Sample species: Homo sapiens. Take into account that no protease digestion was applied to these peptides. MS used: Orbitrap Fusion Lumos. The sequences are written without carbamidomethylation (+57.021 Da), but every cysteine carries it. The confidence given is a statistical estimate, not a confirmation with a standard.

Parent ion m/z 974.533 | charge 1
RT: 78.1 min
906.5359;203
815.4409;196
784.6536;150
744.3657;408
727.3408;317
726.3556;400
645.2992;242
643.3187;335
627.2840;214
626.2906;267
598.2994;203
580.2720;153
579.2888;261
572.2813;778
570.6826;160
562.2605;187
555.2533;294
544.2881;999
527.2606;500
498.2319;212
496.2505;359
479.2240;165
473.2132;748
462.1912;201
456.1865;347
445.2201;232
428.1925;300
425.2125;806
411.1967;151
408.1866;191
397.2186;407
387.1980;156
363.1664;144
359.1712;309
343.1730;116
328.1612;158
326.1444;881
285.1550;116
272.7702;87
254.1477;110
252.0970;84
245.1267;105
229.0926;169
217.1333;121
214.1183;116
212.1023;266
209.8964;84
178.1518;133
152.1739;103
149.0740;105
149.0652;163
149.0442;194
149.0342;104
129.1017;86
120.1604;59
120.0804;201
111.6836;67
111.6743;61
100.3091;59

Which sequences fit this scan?
FPNNVATVL
Estimated probability: 99%

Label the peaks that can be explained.
mz,ion
120.0804,F immonium
217.1333,a2
245.1267,b2
285.1550,internal-NVA
326.1444,internal-PNN
328.1612,internal-NNV
359.1712,b3
425.2125,internal-PNNV
445.2201,a4
456.1865,b4-NH3
473.2132,b4
496.2505,internal-PNNVA
544.2881,a5
555.2533,b5-NH3
572.2813,b5
626.2906,b6-NH3
643.3187,b6
726.3556,b7-H2O
727.3408,b7-NH3
744.3657,b7